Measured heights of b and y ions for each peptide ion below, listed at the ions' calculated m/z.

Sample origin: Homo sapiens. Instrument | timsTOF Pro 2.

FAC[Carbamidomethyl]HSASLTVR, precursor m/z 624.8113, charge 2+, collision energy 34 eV
379.143	519	b3+
516.202	254	b4+
575.351	395	y5+
646.388	446	y6+
733.420	999	y7+
761.304	350	b7+
870.479	344	y8+
874.388	356	b8+
1030.510	248	y9+
1074.504	497	b10+

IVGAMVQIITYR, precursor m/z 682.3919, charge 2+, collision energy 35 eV
270.181	509	b3+
338.182	318	y2+
341.218	239	b4+
439.230	404	y3+
472.259	29	b5+
552.314	522	y4+
571.327	204	b6+
665.398	398	y5+
699.386	245	b7+
793.457	760	y6+
812.470	35	b8+
892.525	932	y7+
925.554	159	b9+
1023.566	506	y8+
1094.603	146	y9+
1151.624	999	y10+
1250.693	191	y11+

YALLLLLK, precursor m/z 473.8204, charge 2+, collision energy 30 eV
235.108	261	b2+
260.197	218	y2+
348.192	169	b3+
373.281	247	y3+
486.365	293	y4+
574.360	207	b5+
599.449	227	y5+
712.533	316	y6+
783.570	999	y7+

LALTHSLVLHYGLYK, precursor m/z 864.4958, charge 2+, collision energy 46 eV
480.282	725	y4+
536.319	641	b5+
623.351	694	b6+
643.345	999	y5+
736.435	673	b7+
780.404	515	y6+
835.504	641	b8+
893.488	579	y7+
948.588	641	b9+
992.556	820	y8+
1085.647	579	b10+
1105.641	662	y9+
1192.672	799	y10+
1248.710	473	b11+
1329.731	494	y11+
1418.815	704	b13+
1430.779	547	y12+

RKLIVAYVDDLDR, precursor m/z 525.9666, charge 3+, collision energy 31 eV
398.287	216	b3+
403.230	409	y3+
511.371	999	b4+
518.257	204	y4+
610.440	235	b5+
633.284	609	y5+
681.477	469	b6+
732.352	465	y6+
844.540	216	b7+
895.416	360	y7+
966.453	227	y8+
1065.521	178	y9+

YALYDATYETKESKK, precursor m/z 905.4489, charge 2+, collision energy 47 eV
235.108	673	b2+
348.192	666	b3+
511.255	548	b4+
619.377	248	y5+
626.282	640	b5+
697.319	392	b6+
720.425	999	y6+
798.367	438	b7+
849.468	424	y7+
1012.531	313	y8+
1090.473	398	b9+
1113.579	366	y9+
1184.616	281	y10+
1299.643	568	y11+
1462.706	411	y12+
1575.790	503	y13+

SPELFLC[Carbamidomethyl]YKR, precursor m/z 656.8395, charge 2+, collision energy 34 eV
427.219	418	b4+
574.287	596	b5+
626.308	821	y4+
687.371	163	b6+
739.392	496	y5+
886.460	999	y6+
999.544	341	y7+
1128.587	496	y8+

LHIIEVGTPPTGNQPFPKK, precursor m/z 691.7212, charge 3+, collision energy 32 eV
364.234	78	b3+
372.261	136	y3+
432.253	150	b8++
477.318	109	b4+
519.329	128	y4+
605.833	999	y11++
606.361	210	b5+
616.382	184	y5+
656.356	70	y12++
684.867	170	y13++
705.429	139	b6+
729.391	175	b14++
744.440	78	y6+
762.451	120	b7+
777.917	175	b15++
858.483	103	y7+
863.499	376	b8+
912.007	95	y17++
915.505	155	y8+
960.551	43	b9+
1016.552	146	y9+
1113.605	95	y10+
1210.658	123	y11+
1329.716	143	b13+
1457.775	73	b14+